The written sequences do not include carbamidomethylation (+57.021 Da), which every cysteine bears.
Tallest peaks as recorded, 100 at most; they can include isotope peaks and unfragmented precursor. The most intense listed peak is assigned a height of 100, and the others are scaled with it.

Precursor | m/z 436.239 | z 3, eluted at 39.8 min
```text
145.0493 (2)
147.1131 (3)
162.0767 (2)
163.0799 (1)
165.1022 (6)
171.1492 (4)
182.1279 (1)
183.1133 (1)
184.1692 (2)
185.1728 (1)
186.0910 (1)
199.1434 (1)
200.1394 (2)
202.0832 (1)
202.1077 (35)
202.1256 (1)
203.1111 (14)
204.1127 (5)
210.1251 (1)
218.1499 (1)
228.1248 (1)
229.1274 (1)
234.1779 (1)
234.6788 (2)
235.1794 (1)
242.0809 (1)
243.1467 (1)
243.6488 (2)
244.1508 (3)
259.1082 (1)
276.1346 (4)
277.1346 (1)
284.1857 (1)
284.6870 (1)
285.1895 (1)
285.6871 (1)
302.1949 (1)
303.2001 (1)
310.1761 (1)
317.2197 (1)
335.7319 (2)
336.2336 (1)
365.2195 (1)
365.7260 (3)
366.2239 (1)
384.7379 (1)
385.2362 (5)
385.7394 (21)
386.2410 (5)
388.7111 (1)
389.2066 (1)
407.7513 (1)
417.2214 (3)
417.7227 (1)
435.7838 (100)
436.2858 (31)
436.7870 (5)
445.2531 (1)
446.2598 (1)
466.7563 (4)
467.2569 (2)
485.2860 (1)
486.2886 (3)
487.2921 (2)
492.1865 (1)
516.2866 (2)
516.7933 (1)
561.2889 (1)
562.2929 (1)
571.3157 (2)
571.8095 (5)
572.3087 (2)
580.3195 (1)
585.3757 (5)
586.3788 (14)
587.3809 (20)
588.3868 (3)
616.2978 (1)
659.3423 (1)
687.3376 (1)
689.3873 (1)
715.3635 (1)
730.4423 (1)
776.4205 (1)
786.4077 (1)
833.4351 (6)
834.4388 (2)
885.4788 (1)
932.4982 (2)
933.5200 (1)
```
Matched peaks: 147.1131 (y1) | 218.1499 (y2) | 317.2197 (y3) | 446.2598 (y4) | 561.2889 (y5) | 689.3873 (y6) | 776.4205 (y7) | 388.7111 (y7²⁺) | 833.4351 (y8) | 417.2214 (y8²⁺) | 932.4982 (y9) | 466.7563 (y9²⁺) | 516.2866 (y10²⁺) | 580.3195 (y11²⁺) | 276.1346 (b2) | 200.1394 (y2-H2O) | 571.3157 (y11-H2O²⁺) | 571.8095 (y11-NH3²⁺) | 259.1082 (b2-NH3) | 417.7227 (y8²⁺ isotope) | 467.2569 (y9²⁺ isotope) | 516.7933 (y10²⁺ isotope) | 562.2929 (y5 isotope) | 572.3087 (y11-NH3²⁺ isotope) | 834.4388 (y8 isotope)
Match: FQVVGSKDEVAK (prob. 99%)
Chemical formula: C58H95N15O19
Explained intensity: 13%
Backbone bonds with an ion: 11 of 11
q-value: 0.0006
Protein match: Succinate--CoA ligase [GDP-forming] subunit beta, mitochondrial (BV898_02913, A0A1W0X724)
Residues: 1137-1148
Observed mass: 1305.695 Da
Order not shown by the fragments: none

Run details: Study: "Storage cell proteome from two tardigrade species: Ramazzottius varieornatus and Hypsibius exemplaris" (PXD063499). Species listed for the study: Ramazzottius varieornatus and Hypsibius exemplaris. The sample: material: storage cells; treatment: starved 48 h. enzyme=trypsin. Setup: Orbitrap Exploris 480, HCD.